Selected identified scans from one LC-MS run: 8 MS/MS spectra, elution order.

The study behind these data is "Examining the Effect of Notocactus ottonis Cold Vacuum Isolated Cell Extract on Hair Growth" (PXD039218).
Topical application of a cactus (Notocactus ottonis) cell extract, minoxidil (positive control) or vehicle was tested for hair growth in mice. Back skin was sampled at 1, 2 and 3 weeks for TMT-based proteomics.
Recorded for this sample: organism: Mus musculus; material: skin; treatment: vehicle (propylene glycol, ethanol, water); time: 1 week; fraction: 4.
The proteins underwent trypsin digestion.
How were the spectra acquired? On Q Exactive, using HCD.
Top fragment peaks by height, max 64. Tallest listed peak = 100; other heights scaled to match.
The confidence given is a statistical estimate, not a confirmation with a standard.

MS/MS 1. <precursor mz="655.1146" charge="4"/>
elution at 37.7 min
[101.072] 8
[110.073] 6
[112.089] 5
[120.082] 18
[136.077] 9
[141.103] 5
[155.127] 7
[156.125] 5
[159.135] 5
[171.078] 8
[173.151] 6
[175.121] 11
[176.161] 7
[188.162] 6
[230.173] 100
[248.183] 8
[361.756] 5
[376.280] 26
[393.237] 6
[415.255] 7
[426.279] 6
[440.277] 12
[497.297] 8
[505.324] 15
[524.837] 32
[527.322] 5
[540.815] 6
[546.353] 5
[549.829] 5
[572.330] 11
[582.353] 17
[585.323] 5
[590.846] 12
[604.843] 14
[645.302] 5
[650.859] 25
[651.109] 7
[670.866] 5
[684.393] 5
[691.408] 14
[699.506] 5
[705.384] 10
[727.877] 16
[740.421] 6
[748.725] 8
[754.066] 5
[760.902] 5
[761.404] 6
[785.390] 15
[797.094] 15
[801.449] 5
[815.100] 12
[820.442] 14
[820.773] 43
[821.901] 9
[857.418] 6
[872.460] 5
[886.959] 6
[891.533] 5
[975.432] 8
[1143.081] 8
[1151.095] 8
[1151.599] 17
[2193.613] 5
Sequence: [TMT6plex]-YK[TMT6plex]ENSQMDDK[TMT6plex]WEK[TMT6plex]
Probability correct: 99%
Mass error: +10.1 ppm
Protein: Vacuolar protein sorting-associated protein 35 (Vps35, Q9EQH3)
Matched peaks:
[101.072] 8 [Q immonium]
[110.073] 6 [?]
[112.089] 5 [?]
[120.082] 18 [?]
[136.077] 9 [Y immonium]
[141.103] 5 [?]
[155.127] 7 [?]
[156.125] 5 [?]
[159.135] 5 [?]
[171.078] 8 [?]
[173.151] 6 [?]
[175.121] 11 [?]
[176.161] 7 [?]
[188.162] 6 [?]
[230.173] 100 [whole tag]
[248.183] 8 [?]
[361.756] 5 [?]
[376.280] 26 [y1]
[393.237] 6 [b1]
[415.255] 7 [?]
[426.279] 6 [?]
[440.277] 12 [b3++]
[497.297] 8 [b4++]
[505.324] 15 [y2]
[524.837] 32 [y4++]
[527.322] 5 [?]
[540.815] 6 [b5++]
[546.353] 5 [?]
[549.829] 5 [?]
[572.330] 11 [?]
[582.353] 17 [y5++]
[585.323] 5 [?]
[590.846] 12 [?]
[604.843] 14 [b6++]
[645.302] 5 [?]
[650.859] 25 [parent-NH3++++]
[651.109] 7 [parent-NH3++++ isotope]
[670.866] 5 [?]
[684.393] 5 [?]
[691.408] 14 [y3]
[699.506] 5 [?]
[705.384] 10 [y7++]
[727.877] 16 [b8++]
[740.421] 6 [?]
[748.725] 8 [?]
[754.066] 5 [?]
[760.902] 5 [y8-NH3++]
[761.404] 6 [y8-NH3++ isotope]
[785.390] 15 [b9++]
[797.094] 15 [?]
[801.449] 5 [?]
[815.100] 12 [?]
[820.442] 14 [?]
[820.773] 43 [?]
[821.901] 9 [?]
[857.418] 6 [?]
[872.460] 5 [?]
[886.959] 6 [?]
[891.533] 5 [?]
[975.432] 8 [?]
[1143.081] 8 [?]
[1151.095] 8 [?]
[1151.599] 17 [?]
[2193.613] 5 [?]

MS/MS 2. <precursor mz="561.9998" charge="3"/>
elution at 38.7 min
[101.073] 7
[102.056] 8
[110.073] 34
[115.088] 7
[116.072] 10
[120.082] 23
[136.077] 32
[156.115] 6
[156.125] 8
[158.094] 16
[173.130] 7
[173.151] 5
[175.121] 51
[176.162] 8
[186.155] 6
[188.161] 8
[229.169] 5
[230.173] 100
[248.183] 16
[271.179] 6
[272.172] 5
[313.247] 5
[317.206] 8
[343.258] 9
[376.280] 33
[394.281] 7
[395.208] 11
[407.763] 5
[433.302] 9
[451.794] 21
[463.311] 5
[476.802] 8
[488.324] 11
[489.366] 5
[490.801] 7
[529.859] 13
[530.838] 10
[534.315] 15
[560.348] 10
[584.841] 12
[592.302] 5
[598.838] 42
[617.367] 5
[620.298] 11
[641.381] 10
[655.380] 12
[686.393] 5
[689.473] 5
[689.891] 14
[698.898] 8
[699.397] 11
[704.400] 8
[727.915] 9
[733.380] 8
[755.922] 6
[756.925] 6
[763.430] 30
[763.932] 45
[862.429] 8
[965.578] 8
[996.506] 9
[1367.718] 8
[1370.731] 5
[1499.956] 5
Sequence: [TMT6plex]-TK[TMT6plex]YESELSLR
Probability correct: 99%
Mass error: +9.9 ppm
Protein: Keratin, type I cuticular Ha3-II (Krt33b, Q61897)
Matched peaks:
[101.073] 7 [?]
[102.056] 8 [E immonium]
[110.073] 34 [?]
[115.088] 7 [?]
[116.072] 10 [?]
[120.082] 23 [?]
[136.077] 32 [Y immonium]
[156.115] 6 [?]
[156.125] 8 [?]
[158.094] 16 [y1-NH3]
[173.130] 7 [?]
[173.151] 5 [?]
[175.121] 51 [y1]
[176.162] 8 [?]
[186.155] 6 [?]
[188.161] 8 [?]
[229.169] 5 [?]
[230.173] 100 [whole tag]
[248.183] 16 [?]
[271.179] 6 [y2-NH3]
[272.172] 5 [?]
[313.247] 5 [?]
[317.206] 8 [?]
[343.258] 9 [?]
[376.280] 33 [?]
[394.281] 7 [?]
[395.208] 11 [?]
[407.763] 5 [?]
[433.302] 9 [?]
[451.794] 21 [?]
[463.311] 5 [?]
[476.802] 8 [?]
[488.324] 11 [y4]
[489.366] 5 [?]
[490.801] 7 [b4++]
[529.859] 13 [?]
[530.838] 10 [?]
[534.315] 15 [b5++]
[560.348] 10 [?]
[584.841] 12 [?]
[592.302] 5 [?]
[598.838] 42 [b6++]
[617.367] 5 [y5]
[620.298] 11 [?]
[641.381] 10 [?]
[655.380] 12 [b7++]
[686.393] 5 [y6-H2O]
[689.473] 5 [?]
[689.891] 14 [b8-H2O++]
[698.898] 8 [b8++]
[699.397] 11 [b8++ isotope]
[704.400] 8 [y6]
[727.915] 9 [?]
[733.380] 8 [?]
[755.922] 6 [?]
[756.925] 6 [?]
[763.430] 30 [?]
[763.932] 45 [?]
[862.429] 8 [?]
[965.578] 8 [?]
[996.506] 9 [y8]
[1367.718] 8 [?]
[1370.731] 5 [?]
[1499.956] 5 [?]

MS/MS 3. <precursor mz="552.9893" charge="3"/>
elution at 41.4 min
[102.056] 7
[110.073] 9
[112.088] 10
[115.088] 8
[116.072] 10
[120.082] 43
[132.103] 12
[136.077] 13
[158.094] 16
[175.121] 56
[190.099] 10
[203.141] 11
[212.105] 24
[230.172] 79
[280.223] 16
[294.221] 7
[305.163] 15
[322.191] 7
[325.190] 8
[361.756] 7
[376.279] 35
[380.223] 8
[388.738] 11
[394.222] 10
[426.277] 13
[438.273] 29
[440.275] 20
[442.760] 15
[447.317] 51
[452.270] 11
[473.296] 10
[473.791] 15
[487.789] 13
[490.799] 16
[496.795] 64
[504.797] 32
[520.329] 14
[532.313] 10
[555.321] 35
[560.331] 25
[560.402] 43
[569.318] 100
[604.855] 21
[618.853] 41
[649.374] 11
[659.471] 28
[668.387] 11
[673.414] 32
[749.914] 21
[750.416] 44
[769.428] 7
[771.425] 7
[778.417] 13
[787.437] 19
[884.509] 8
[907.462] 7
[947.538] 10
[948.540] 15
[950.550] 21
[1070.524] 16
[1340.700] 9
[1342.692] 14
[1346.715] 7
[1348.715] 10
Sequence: [TMT6plex]-K[TMT6plex]YEEEVVFR
Probability correct: 99%
Mass error: +10.4 ppm
Protein: Keratin, type II cuticular Hb4 (Krt84, Q99M73)
Matched peaks:
[102.056] 7 [E immonium]
[110.073] 9 [?]
[112.088] 10 [R-NH3 immonium]
[115.088] 8 [?]
[116.072] 10 [?]
[120.082] 43 [F immonium]
[132.103] 12 [?]
[136.077] 13 [Y immonium]
[158.094] 16 [y1-NH3]
[175.121] 56 [y1]
[190.099] 10 [?]
[203.141] 11 [?]
[212.105] 24 [?]
[230.172] 79 [whole tag]
[280.223] 16 [?]
[294.221] 7 [b1++]
[305.163] 15 [y2-NH3]
[322.191] 7 [y2]
[325.190] 8 [y5++]
[361.756] 7 [?]
[376.279] 35 [?]
[380.223] 8 [?]
[388.738] 11 [?]
[394.222] 10 [?]
[426.277] 13 [?]
[438.273] 29 [?]
[440.275] 20 [b3++]
[442.760] 15 [?]
[447.317] 51 [?]
[452.270] 11 [?]
[473.296] 10 [?]
[473.791] 15 [?]
[487.789] 13 [?]
[490.799] 16 [?]
[496.795] 64 [?]
[504.797] 32 [b4++]
[520.329] 14 [y4]
[532.313] 10 [?]
[555.321] 35 [?]
[560.331] 25 [?]
[560.402] 43 [?]
[569.318] 100 [b5++]
[604.855] 21 [?]
[618.853] 41 [b6++]
[649.374] 11 [y5]
[659.471] 28 [?]
[668.387] 11 [b7++]
[673.414] 32 [?]
[749.914] 21 [?]
[750.416] 44 [?]
[769.428] 7 [?]
[771.425] 7 [?]
[778.417] 13 [y6]
[787.437] 19 [?]
[884.509] 8 [?]
[907.462] 7 [y7]
[947.538] 10 [?]
[948.540] 15 [?]
[950.550] 21 [?]
[1070.524] 16 [y8]
[1340.700] 9 [?]
[1342.692] 14 [?]
[1346.715] 7 [?]
[1348.715] 10 [?]

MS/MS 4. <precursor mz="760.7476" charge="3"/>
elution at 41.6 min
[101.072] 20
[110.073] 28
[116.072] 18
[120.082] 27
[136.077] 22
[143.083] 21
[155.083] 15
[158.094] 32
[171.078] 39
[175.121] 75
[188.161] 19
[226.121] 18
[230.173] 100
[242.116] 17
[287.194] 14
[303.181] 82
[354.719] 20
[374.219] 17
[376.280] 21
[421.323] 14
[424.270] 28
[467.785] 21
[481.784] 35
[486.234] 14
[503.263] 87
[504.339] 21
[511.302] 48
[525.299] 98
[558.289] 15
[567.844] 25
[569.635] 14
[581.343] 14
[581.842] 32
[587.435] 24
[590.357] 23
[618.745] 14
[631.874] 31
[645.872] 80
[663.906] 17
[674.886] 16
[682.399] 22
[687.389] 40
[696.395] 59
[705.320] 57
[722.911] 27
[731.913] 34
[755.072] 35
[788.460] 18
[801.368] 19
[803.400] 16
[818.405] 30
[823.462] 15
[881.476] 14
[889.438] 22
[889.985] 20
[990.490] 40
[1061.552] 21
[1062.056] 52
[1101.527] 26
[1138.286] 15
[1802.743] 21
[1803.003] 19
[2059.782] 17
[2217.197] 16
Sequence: [TMT6plex]-K[TMT6plex]QC[Carbamidomethyl]SSLQTAISDAEQR
Probability correct: 99%
Mass error: +11.6 ppm
Protein: Keratin, type II cytoskeletal 75 (Krt75, Q8BGZ7)
Matched peaks:
[101.072] 20 [Q immonium]
[110.073] 28 [?]
[116.072] 18 [?]
[120.082] 27 [?]
[136.077] 22 [?]
[143.083] 21 [?]
[155.083] 15 [?]
[158.094] 32 [y1-NH3]
[171.078] 39 [?]
[175.121] 75 [y1]
[188.161] 19 [?]
[226.121] 18 [?]
[230.173] 100 [whole tag]
[242.116] 17 [?]
[287.194] 14 [?]
[303.181] 82 [y2]
[354.719] 20 [?]
[374.219] 17 [?]
[376.280] 21 [?]
[421.323] 14 [?]
[424.270] 28 [?]
[467.785] 21 [?]
[481.784] 35 [b4++]
[486.234] 14 [y4-NH3]
[503.263] 87 [y4]
[504.339] 21 [?]
[511.302] 48 [?]
[525.299] 98 [b5++]
[558.289] 15 [?]
[567.844] 25 [?]
[569.635] 14 [?]
[581.343] 14 [?]
[581.842] 32 [b6++]
[587.435] 24 [b1]
[590.357] 23 [?]
[618.745] 14 [?]
[631.874] 31 [?]
[645.872] 80 [b7++]
[663.906] 17 [?]
[674.886] 16 [?]
[682.399] 22 [?]
[687.389] 40 [b8-H2O++]
[696.395] 59 [b8++]
[705.320] 57 [y6]
[722.911] 27 [b9-H2O++]
[731.913] 34 [b9++]
[755.072] 35 [parent-NH3+++]
[788.460] 18 [b10++]
[801.368] 19 [?]
[803.400] 16 [?]
[818.405] 30 [y7]
[823.462] 15 [b11-NH3++]
[881.476] 14 [?]
[889.438] 22 [y8]
[889.985] 20 [?]
[990.490] 40 [y9]
[1061.552] 21 [?]
[1062.056] 52 [?]
[1101.527] 26 [y10-NH3]
[1138.286] 15 [?]
[1802.743] 21 [?]
[1803.003] 19 [?]
[2059.782] 17 [?]
[2217.197] 16 [?]

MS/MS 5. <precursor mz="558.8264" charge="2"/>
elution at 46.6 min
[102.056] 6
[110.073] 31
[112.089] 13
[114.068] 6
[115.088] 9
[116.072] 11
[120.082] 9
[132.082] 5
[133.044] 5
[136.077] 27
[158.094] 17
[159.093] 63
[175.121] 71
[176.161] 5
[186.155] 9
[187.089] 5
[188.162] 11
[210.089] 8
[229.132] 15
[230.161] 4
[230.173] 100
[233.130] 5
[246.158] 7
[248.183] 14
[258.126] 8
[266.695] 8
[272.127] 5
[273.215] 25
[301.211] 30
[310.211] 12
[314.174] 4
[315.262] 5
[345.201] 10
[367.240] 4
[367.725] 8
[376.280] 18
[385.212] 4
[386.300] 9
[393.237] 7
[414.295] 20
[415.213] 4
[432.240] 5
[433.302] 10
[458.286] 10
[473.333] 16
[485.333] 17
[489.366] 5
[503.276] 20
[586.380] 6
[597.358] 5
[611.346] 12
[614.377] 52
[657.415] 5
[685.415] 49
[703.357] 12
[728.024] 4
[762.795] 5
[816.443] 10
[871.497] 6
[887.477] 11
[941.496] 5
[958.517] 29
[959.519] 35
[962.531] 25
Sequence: [TMT6plex]-AEALAWAR
Probability correct: 95%
Mass error: +8.2 ppm
Protein: Chromosome transmission fidelity protein 18 homolog (Chtf18, Q8BIW9)
Matched peaks:
[102.056] 6 [E immonium]
[110.073] 31 [?]
[112.089] 13 [R-NH3 immonium]
[114.068] 6 [?]
[115.088] 9 [?]
[116.072] 11 [?]
[120.082] 9 [?]
[132.082] 5 [?]
[133.044] 5 [?]
[136.077] 27 [?]
[158.094] 17 [y1-NH3]
[159.093] 63 [W immonium]
[175.121] 71 [y1]
[176.161] 5 [?]
[186.155] 9 [?]
[187.089] 5 [?]
[188.162] 11 [?]
[210.089] 8 [?]
[229.132] 15 [y2-NH3]
[230.161] 4 [?]
[230.173] 100 [whole tag]
[233.130] 5 [?]
[246.158] 7 [y2]
[248.183] 14 [?]
[258.126] 8 [?]
[266.695] 8 [?]
[272.127] 5 [?]
[273.215] 25 [a1]
[301.211] 30 [b1]
[310.211] 12 [?]
[314.174] 4 [internal EAL]
[315.262] 5 [?]
[345.201] 10 [?]
[367.240] 4 [?]
[367.725] 8 [?]
[376.280] 18 [?]
[385.212] 4 [internal EALA]
[386.300] 9 [?]
[393.237] 7 [?]
[414.295] 20 [?]
[415.213] 4 [y3-NH3]
[432.240] 5 [y3]
[433.302] 10 [?]
[458.286] 10 [?]
[473.333] 16 [?]
[485.333] 17 [?]
[489.366] 5 [?]
[503.276] 20 [y4]
[586.380] 6 [a4]
[597.358] 5 [?]
[611.346] 12 [?]
[614.377] 52 [b4]
[657.415] 5 [a5]
[685.415] 49 [b5]
[703.357] 12 [?]
[728.024] 4 [?]
[762.795] 5 [?]
[816.443] 10 [y7]
[871.497] 6 [b6]
[887.477] 11 [?]
[941.496] 5 [?]
[958.517] 29 [?]
[959.519] 35 [?]
[962.531] 25 [?]

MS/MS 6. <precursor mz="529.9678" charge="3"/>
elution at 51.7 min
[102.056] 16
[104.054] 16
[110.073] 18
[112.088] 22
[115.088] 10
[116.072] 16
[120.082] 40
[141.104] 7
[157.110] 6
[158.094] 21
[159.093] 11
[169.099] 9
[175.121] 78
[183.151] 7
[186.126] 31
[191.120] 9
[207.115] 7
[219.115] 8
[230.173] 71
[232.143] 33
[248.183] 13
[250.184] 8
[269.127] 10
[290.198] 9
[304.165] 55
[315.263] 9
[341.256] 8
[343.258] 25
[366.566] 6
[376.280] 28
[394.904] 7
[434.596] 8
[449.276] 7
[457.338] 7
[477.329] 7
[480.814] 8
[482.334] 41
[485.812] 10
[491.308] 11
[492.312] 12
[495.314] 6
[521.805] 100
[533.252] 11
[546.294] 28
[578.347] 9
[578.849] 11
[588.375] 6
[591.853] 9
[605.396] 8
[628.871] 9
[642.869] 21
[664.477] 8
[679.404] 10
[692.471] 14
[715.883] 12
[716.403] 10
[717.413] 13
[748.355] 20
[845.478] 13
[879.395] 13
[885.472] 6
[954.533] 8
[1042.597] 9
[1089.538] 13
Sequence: [TMT6plex]-LRPLMSDLEER
Probability correct: 99%
Mass error: +10.2 ppm
Protein: Laminin subunit gamma-2 (Lamc2, Q61092)
Matched peaks:
[102.056] 16 [E immonium]
[104.054] 16 [M immonium]
[110.073] 18 [?]
[112.088] 22 [R-NH3 immonium]
[115.088] 10 [?]
[116.072] 16 [?]
[120.082] 40 [?]
[141.104] 7 [?]
[157.110] 6 [y1-H2O]
[158.094] 21 [y1-NH3]
[159.093] 11 [?]
[169.099] 9 [?]
[175.121] 78 [y1]
[183.151] 7 [?]
[186.126] 31 [?]
[191.120] 9 [?]
[207.115] 7 [?]
[219.115] 8 [?]
[230.173] 71 [whole tag]
[232.143] 33 [?]
[248.183] 13 [?]
[250.184] 8 [b2++]
[269.127] 10 [?]
[290.198] 9 [b3-NH3++]
[304.165] 55 [y2]
[315.263] 9 [a1]
[341.256] 8 [?]
[343.258] 25 [b1]
[366.566] 6 [?]
[376.280] 28 [?]
[394.904] 7 [?]
[434.596] 8 [?]
[449.276] 7 [?]
[457.338] 7 [?]
[477.329] 7 [?]
[480.814] 8 [?]
[482.334] 41 [b2-NH3]
[485.812] 10 [?]
[491.308] 11 [?]
[492.312] 12 [?]
[495.314] 6 [?]
[521.805] 100 [b7++]
[533.252] 11 [?]
[546.294] 28 [y4]
[578.347] 9 [b8++]
[578.849] 11 [b8++ isotope]
[588.375] 6 [?]
[591.853] 9 [?]
[605.396] 8 [?]
[628.871] 9 [?]
[642.869] 21 [b9++]
[664.477] 8 [?]
[679.404] 10 [?]
[692.471] 14 [b4-NH3]
[715.883] 12 [?]
[716.403] 10 [?]
[717.413] 13 [?]
[748.355] 20 [y6]
[845.478] 13 [?]
[879.395] 13 [y7]
[885.472] 6 [?]
[954.533] 8 [?]
[1042.597] 9 [b7]
[1089.538] 13 [y9]

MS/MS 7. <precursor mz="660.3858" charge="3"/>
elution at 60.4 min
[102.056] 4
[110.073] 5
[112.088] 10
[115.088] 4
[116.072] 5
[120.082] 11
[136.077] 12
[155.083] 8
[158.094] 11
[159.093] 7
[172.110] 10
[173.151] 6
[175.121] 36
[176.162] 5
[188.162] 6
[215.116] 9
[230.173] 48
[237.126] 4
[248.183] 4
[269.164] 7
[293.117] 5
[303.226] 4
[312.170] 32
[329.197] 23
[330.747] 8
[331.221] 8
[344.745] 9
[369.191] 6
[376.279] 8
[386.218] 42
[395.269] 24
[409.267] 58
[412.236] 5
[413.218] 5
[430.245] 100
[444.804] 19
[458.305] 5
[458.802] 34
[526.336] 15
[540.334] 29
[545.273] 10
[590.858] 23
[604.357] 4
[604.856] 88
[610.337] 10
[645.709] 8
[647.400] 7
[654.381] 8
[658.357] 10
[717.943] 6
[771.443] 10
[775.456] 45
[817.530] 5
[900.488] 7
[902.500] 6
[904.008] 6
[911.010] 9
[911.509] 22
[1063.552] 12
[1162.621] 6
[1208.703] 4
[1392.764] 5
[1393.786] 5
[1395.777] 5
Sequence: [TMT6plex]-TK[TMT6plex]EVYELLDTPGR
Probability correct: 99%
Mass error: +10.8 ppm
Protein: Bifunctional phosphoribosylaminoimidazole carboxylase/phosphoribosylaminoimidazole succinocarboxamide synthetase (Paics, Q9DCL9)
Matched peaks:
[102.056] 4 [E immonium]
[110.073] 5 [?]
[112.088] 10 [R-NH3 immonium]
[115.088] 4 [?]
[116.072] 5 [?]
[120.082] 11 [?]
[136.077] 12 [Y immonium]
[155.083] 8 [internal PG]
[158.094] 11 [y1-NH3]
[159.093] 7 [?]
[172.110] 10 [?]
[173.151] 6 [?]
[175.121] 36 [y1]
[176.162] 5 [?]
[188.162] 6 [?]
[215.116] 9 [y2-NH3]
[230.173] 48 [whole tag]
[237.126] 4 [?]
[248.183] 4 [?]
[269.164] 7 [?]
[293.117] 5 [internal YE]
[303.226] 4 [a1]
[312.170] 32 [y3-NH3]
[329.197] 23 [y3]
[330.747] 8 [?]
[331.221] 8 [b1]
[344.745] 9 [b2++]
[369.191] 6 [?]
[376.279] 8 [?]
[386.218] 42 [?]
[395.269] 24 [?]
[409.267] 58 [b3++]
[412.236] 5 [y4-H2O]
[413.218] 5 [y4-NH3]
[430.245] 100 [y4]
[444.804] 19 [?]
[458.305] 5 [?]
[458.802] 34 [b4++]
[526.336] 15 [?]
[540.334] 29 [b5++]
[545.273] 10 [y5]
[590.858] 23 [?]
[604.357] 4 [?]
[604.856] 88 [b6++]
[610.337] 10 [?]
[645.709] 8 [?]
[647.400] 7 [?]
[654.381] 8 [parent-H2O+++]
[658.357] 10 [y6]
[717.943] 6 [b8++]
[771.443] 10 [y7]
[775.456] 45 [b9++]
[817.530] 5 [b3]
[900.488] 7 [y8]
[902.500] 6 [?]
[904.008] 6 [?]
[911.010] 9 [?]
[911.509] 22 [?]
[1063.552] 12 [y9]
[1162.621] 6 [y10]
[1208.703] 4 [b6]
[1392.764] 5 [?]
[1393.786] 5 [?]
[1395.777] 5 [?]

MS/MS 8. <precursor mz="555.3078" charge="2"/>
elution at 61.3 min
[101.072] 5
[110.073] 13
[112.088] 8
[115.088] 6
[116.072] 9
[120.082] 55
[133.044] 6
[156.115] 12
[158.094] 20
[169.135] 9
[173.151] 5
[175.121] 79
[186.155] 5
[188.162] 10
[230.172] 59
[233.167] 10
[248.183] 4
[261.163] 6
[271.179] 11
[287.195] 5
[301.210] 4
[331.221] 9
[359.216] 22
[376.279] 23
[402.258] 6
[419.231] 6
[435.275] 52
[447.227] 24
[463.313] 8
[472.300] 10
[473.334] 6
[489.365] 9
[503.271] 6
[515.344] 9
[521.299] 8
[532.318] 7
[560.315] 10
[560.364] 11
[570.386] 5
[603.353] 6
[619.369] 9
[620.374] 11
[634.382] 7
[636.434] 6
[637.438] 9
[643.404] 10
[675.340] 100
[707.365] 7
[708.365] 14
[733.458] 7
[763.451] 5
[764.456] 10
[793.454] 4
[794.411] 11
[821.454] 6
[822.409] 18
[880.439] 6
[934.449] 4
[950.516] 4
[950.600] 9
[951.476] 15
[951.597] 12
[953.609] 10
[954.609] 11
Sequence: [TMT6plex]-GC[Carbamidomethyl]LDFLR
Probability correct: 98%
Mass error: +9.8 ppm
Matched peaks:
[101.072] 5 [?]
[110.073] 13 [?]
[112.088] 8 [R-NH3 immonium]
[115.088] 6 [?]
[116.072] 9 [?]
[120.082] 55 [F immonium]
[133.044] 6 [C(cam) immonium]
[156.115] 12 [?]
[158.094] 20 [y1-NH3]
[169.135] 9 [?]
[173.151] 5 [?]
[175.121] 79 [y1]
[186.155] 5 [?]
[188.162] 10 [?]
[230.172] 59 [whole tag]
[233.167] 10 [internal FL-CO]
[248.183] 4 [?]
[261.163] 6 [internal FL]
[271.179] 11 [y2-NH3]
[287.195] 5 [b1]
[301.210] 4 [?]
[331.221] 9 [?]
[359.216] 22 [?]
[376.279] 23 [?]
[402.258] 6 [?]
[419.231] 6 [a2]
[435.275] 52 [y3]
[447.227] 24 [b2]
[463.313] 8 [?]
[472.300] 10 [?]
[473.334] 6 [?]
[489.365] 9 [?]
[503.271] 6 [?]
[515.344] 9 [?]
[521.299] 8 [?]
[532.318] 7 [a3]
[560.315] 10 [b3]
[560.364] 11 [?]
[570.386] 5 [?]
[603.353] 6 [?]
[619.369] 9 [?]
[620.374] 11 [?]
[634.382] 7 [?]
[636.434] 6 [?]
[637.438] 9 [?]
[643.404] 10 [?]
[675.340] 100 [b4]
[707.365] 7 [?]
[708.365] 14 [?]
[733.458] 7 [?]
[763.451] 5 [?]
[764.456] 10 [?]
[793.454] 4 [?]
[794.411] 11 [a5]
[821.454] 6 [?]
[822.409] 18 [b5]
[880.439] 6 [?]
[934.449] 4 [?]
[950.516] 4 [?]
[950.600] 9 [?]
[951.476] 15 [?]
[951.597] 12 [?]
[953.609] 10 [?]
[954.609] 11 [?]